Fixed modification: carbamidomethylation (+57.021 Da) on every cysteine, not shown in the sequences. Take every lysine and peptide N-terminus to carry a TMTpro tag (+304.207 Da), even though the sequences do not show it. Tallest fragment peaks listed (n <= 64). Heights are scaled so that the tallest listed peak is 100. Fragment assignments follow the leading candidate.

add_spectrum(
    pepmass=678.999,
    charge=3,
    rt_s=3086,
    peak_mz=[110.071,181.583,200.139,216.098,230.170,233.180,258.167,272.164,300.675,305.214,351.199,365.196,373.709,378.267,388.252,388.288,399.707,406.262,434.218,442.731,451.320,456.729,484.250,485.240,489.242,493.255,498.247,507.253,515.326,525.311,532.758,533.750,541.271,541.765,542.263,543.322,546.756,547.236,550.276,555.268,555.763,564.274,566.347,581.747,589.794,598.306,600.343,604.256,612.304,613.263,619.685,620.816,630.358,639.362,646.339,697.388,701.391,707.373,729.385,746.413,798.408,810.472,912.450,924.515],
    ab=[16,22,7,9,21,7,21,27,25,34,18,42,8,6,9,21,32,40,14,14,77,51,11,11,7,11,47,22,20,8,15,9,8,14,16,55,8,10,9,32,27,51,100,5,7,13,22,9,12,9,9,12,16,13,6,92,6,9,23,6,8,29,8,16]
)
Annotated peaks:
566.347  y2
697.388  y3
451.320  y1
543.322  b2
564.274  b8-98^2+
456.729  b6-98^2+
365.196  b4^2+
406.262  b1
305.214  tag ion
399.707  b5-98^2+
810.472  y4
272.164  b2^2+
300.675  b3^2+
729.385  b4
507.253  b7-98^2+
600.343  b3
515.326  a2
110.071  Imm-H
924.515  y5
620.816  b9-98^2+
547.236  b7-18^2+
216.098  NT internal
613.263  b8^2+
604.256  b8-18^2+
912.450  b6-98
525.311  b2-18
798.408  b5-98
378.267  a1
701.391  a4
646.339  parent-98^3+
ID: THGES(+79.97)NTNLMDK
Probability correct: 99%
Mods: phosphorylation on S5
Calculated monoisotopic mass: 2033.9739 Da
Share of listed intensity explained: 65%
Cleavages seen: 9 of 11
Protein match: PUB domain-containing protein, putative (PF3D7_0813500, Q8IAX1)
Organism: Plasmodium falciparum
Residues the ladder does not order: S5-T7

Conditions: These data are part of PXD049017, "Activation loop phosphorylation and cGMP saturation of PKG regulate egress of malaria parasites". The material is from Plasmodium falciparum 3D7. Sample details: strain: 3D7; material: schizonts; treatment: compound 2 for 2 h then washout for 15 min; extract: phosphopeptides (SMOAC TiO2 and Fe-NTA), high pH reversed-phase fraction; tmt mix: PKG-GFP control, pkg T695A and pkg T695E lines (rapamycin treated), 3 biological x 2 technical replicates; fraction: 4. The protease here was trypsin. For these measurements the instrument was Orbitrap Eclipse and fragmentation was done by HCD.